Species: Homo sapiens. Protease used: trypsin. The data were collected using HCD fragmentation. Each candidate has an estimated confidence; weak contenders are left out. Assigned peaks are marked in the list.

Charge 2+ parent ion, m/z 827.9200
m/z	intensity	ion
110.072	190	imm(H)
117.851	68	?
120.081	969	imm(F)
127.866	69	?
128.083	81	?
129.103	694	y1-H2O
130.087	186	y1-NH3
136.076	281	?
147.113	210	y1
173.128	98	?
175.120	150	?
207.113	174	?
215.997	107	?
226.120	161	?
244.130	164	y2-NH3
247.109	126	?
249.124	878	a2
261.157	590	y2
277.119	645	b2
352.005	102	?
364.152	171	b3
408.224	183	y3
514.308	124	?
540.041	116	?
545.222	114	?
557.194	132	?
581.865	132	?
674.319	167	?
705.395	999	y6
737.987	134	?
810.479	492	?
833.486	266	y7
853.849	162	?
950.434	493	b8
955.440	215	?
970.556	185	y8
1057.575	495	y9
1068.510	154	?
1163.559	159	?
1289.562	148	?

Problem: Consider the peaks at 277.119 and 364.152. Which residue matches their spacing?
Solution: The gap amounts to 87.033; the matching residue is serine (S) at residue mass 87.032.

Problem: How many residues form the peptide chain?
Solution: Its length is 14 residues.

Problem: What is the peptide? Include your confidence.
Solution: FESSFSHKPSLFNK
Match confidence: 0.99
Competing matches: none in contention

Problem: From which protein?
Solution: Ubiquitin-like modifier-activating enzyme 6 (UBA6, A0AVT1), residues 645 to 658.